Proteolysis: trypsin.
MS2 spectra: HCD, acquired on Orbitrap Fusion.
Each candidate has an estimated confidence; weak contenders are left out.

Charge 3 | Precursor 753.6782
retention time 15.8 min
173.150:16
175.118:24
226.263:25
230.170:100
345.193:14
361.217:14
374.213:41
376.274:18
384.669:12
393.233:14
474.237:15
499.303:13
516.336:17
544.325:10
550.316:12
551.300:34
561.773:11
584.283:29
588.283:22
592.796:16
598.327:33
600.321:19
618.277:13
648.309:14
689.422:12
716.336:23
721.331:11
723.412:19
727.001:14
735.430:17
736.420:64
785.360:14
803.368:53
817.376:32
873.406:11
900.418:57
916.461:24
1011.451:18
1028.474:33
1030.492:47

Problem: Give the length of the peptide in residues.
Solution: 17 amino acid residues.

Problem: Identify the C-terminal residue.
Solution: It is arginine (R).

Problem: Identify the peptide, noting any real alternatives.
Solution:
#1 [TMT6plex]-DENQSINHQM[Oxidation]AQEDAQR (0.99)

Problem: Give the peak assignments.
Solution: 175.118 -> y1, 230.170 -> tag ion, 345.193 -> b1, 374.213 -> y3, 474.237 -> b2, 584.283 -> b8++, 588.283 -> b3, 618.277 -> y5, 648.309 -> b9++, 716.336 -> b4, 785.360 -> b5-H2O, 803.368 -> b5, 817.376 -> y7, 900.418 -> y8-CH4SO, 916.461 -> b6, 1028.474 -> y9-CH4SO, 1030.492 -> b7